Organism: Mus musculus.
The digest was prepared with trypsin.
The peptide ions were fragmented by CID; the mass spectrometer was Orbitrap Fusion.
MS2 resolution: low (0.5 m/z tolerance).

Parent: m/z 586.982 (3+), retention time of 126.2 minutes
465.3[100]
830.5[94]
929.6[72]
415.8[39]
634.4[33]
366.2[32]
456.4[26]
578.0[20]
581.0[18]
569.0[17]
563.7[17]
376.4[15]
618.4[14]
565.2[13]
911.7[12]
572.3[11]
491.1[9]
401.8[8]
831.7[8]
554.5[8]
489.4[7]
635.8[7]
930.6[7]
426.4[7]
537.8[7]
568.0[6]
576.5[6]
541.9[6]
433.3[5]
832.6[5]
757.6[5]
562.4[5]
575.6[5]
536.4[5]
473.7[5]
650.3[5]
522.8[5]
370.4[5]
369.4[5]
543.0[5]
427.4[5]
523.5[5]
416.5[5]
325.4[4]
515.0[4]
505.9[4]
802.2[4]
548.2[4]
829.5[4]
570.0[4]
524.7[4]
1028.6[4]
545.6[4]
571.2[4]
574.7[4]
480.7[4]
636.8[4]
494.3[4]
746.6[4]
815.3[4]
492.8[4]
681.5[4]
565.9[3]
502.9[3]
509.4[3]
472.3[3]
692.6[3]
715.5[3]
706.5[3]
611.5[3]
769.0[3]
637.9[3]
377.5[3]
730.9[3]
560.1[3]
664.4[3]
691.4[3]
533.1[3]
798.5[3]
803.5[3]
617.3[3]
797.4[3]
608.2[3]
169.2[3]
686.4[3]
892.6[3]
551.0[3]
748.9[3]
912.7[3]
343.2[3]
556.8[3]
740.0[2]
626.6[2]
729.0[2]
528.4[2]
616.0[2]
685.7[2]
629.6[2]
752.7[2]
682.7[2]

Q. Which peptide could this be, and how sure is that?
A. (tmt)-AEGFPVPTIEWQR (secure)

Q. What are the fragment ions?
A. 489.4 = y3, 618.4 = y4, 929.6 = y7, 465.3 = y7++, 563.7 = y9++, 634.4 = b4, 830.5 = b6, 415.8 = b6++, 456.4 = y7-H2O++, 366.2 = y5++ or b5++, 581.0 = prec-H2O+++, 831.7 = b6 13C, 930.6 = y7 13C

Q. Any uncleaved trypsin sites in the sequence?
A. No.

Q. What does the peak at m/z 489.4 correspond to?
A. m/z 489.4: y3, the last 3 residues (WQR), charge 1+.

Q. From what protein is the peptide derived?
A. Papilin (Papln, Q9EPX2), residues 1067 to 1079.